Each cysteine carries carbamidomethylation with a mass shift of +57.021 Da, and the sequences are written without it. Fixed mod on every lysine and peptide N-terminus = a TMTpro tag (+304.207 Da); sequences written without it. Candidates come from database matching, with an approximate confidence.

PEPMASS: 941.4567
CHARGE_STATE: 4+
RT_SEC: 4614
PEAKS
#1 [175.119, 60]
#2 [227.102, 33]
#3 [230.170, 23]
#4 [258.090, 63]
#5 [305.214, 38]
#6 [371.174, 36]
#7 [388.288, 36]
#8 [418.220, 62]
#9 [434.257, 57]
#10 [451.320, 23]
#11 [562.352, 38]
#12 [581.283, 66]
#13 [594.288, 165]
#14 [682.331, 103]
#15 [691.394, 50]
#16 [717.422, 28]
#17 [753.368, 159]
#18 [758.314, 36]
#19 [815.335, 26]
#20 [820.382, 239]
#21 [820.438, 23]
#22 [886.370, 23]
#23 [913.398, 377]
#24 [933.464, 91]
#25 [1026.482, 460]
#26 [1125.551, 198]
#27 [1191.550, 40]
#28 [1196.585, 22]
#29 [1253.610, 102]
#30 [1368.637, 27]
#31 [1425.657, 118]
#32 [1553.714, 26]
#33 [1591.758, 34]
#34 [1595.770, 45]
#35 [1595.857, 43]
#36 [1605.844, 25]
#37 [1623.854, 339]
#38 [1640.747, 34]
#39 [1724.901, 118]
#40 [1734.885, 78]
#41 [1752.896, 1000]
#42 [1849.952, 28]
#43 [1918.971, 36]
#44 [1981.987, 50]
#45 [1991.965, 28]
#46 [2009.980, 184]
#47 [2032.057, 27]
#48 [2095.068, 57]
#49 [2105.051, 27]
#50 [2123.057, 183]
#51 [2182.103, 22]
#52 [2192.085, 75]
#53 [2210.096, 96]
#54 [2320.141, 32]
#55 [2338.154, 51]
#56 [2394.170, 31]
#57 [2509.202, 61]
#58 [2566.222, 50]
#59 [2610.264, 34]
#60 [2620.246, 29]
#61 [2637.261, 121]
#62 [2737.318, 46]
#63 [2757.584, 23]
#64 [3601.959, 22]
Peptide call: ECPELEEKEPCLSQGDGAVLCATYGWR (near certain)
Modifications: only the fixed ones
Molecular formula: C149[13C]14H254N38[15N]4O53S3
Mass error: -0.2 ppm
Matched intensity: 89%
Bonds covered: 23 of 26
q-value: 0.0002
Species: Rattus norvegicus
Neutral mass: 3761.798 Da
Order taken from the database: P3-E4, G25-W26
Labelled peaks: y1 = 175.12; y3 = 418.22; y4 = 581.28; y5 = 682.33; y6 = 753.37; y7 = 913.40; y8 = 1026.48; y9 = 1125.55; y10 = 1196.59; y11 = 1253.61; y12 = 1368.64; y13 = 1425.66; y14 = 1553.71; y15 = 1640.75; b1 = 434.26; b2 = 594.29; b4 = 820.38; b5 = 933.46; b7 = 1191.55; b8 = 1623.85; b9 = 1752.90; b10 = 1849.95; b11 = 2009.98; b12 = 2123.06; b13 = 2210.10; b14 = 2338.15; b19 = 2737.32; b23++ = 1591.76; b8-H2O = 1605.84; b9-H2O = 1734.89; b11-H2O = 1991.97; b12-H2O = 2105.05; b13-H2O = 2192.09; b14-H2O = 2320.14; b18-H2O = 2620.25; a8 = 1595.86; a9 = 1724.90; a11 = 1981.99; a12 = 2095.07; a13 = 2182.10; int(PE) = 227.10; int(CP) = 258.09; int(PCL) = 371.17; int(EK) = 562.35; int(EEK) = 691.39; int(EEKE) = 820.44; intact tag = 305.21

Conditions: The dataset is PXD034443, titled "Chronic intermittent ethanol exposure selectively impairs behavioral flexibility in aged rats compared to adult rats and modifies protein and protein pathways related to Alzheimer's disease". Sample species: Rattus norvegicus. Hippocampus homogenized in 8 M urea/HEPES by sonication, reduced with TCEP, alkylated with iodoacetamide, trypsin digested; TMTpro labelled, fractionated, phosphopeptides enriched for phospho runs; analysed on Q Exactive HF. The peptides come from proteins digested with trypsin. Measured on Q Exactive HF.